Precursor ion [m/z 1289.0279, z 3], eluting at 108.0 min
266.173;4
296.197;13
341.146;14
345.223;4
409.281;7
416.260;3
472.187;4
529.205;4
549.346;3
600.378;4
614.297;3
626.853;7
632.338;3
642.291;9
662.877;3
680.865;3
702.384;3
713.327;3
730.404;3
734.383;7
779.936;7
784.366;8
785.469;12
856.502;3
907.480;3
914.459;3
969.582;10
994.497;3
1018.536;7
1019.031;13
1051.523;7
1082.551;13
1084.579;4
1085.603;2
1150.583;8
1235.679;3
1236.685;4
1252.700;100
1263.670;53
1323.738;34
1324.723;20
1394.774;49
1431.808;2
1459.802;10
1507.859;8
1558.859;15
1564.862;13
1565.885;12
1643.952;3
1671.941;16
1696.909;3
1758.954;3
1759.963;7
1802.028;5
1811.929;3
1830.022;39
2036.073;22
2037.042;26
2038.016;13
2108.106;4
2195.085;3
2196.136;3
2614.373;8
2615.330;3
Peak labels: 1252.700 = y13, 1263.670 = b11, 1394.774 = y15, 1830.022 = b17, 1323.738 = y14, 2036.073 = y21, 1671.941 = b15, 1558.859 = b14, 341.146 = int(PQD), 1019.031 = y21++ M+1, 1564.862 = y17, 296.197 = int(PVV), 785.469 = y8, 1459.802 = b13, 969.582 = y10, 642.291 = int(PQDMGI), 1150.583 = b10, 1507.859 = y16, 1018.536 = y21++, 626.853 = y13++, 734.383 = b6, 1051.523 = b9, 779.936 = b14++, 409.281 = int(VIPV), 1802.028 = a17, 529.205 = int(PQDMG), 1236.685 = y13-NH3 M+1, 600.378 = y6, 472.187 = int(PQDM), 345.223 = y3, 680.865 = b12++, 856.502 = y9, 730.404 = b13++, 1758.954 = b16, 632.338 = b11++, 994.497 = b8, 1235.679 = y13-NH3, 416.260 = y4, 1643.952 = a15
Best hit: VIDYSRPYGVIPVVISAPQDMGIAAPADLAGQALAVAR - very strong
Mass error: +0.3 ppm
Explained intensity: 77%
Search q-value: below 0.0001
Organism: Paracoccus denitrificans
Order not shown by the fragments: V1-R6, P7-Y8, P18-M21, P26-D28, G31-Q32, A33-L34, V36-R38

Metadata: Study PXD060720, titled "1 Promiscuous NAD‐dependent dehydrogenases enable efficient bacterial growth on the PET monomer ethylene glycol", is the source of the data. Source species: Paracoccus denitrificans SD1. Sample conditions: material: cells. Digestion of the proteins employed trypsin. Precursors were fragmented using HCD; instrument: Orbitrap Exploris 480.